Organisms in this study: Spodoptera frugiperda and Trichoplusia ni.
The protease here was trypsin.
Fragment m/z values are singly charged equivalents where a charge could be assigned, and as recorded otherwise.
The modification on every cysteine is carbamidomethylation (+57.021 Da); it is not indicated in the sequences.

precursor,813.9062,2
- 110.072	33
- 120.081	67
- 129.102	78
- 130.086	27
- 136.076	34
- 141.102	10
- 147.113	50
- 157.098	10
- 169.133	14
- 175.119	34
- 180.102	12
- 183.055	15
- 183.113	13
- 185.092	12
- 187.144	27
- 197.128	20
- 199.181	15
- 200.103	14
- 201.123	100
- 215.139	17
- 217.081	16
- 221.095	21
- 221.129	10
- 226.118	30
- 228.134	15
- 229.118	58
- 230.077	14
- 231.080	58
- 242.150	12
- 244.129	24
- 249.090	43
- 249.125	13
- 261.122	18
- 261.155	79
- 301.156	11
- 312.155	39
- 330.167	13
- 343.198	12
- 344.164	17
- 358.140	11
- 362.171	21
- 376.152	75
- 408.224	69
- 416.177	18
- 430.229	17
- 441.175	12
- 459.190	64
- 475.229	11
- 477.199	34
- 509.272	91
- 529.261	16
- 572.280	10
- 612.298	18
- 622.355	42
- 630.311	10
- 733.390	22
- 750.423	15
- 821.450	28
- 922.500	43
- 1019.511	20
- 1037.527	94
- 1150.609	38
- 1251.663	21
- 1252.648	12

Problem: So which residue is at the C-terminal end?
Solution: K, lysine.

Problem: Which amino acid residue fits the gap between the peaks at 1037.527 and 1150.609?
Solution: Peak-to-peak difference 113.082; matches leucine or isoleucine (L/I), residue mass 113.084.

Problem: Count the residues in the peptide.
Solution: The peptide is 14 residues long.

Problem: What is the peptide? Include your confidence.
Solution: DLM[+15.9949]TLDTAQLTFNK (very strong, 99%)

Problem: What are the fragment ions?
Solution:
F immonium: 120.081
y1-H2O: 129.102
y1-NH3: 130.086
y1: 147.113
int(TL-CO): 187.144
int(TL-H2O): 197.128
int(AQ): 200.103
a2: 201.123
int(TL): 215.139
int(DT): 217.081
int(M[+15.9949]T-CO): 221.095
int(TF-CO): 221.129
b2: 229.118
int(M[+15.9949]T-H2O): 231.080
int(QL): 242.150
y2-NH3: 244.129
int(M[+15.9949]T): 249.090
int(TF): 249.125
y2: 261.155
b3-CH4SO: 312.155
int(TLD): 330.167
int(QLT): 343.198
int(LM[+15.9949]T-H2O): 344.164
b3-H2O: 358.140
int(LM[+15.9949]T): 362.171
b3: 376.152
y3: 408.224
int(DTAQ): 416.177
b4-H2O: 459.190
b4: 477.199
y4: 509.272
b5-H2O: 572.280
y5: 622.355
y6-NH3: 733.390
y7: 821.450
y8: 922.500
y9-H2O: 1019.511
y9: 1037.527
y10: 1150.609
y11: 1251.663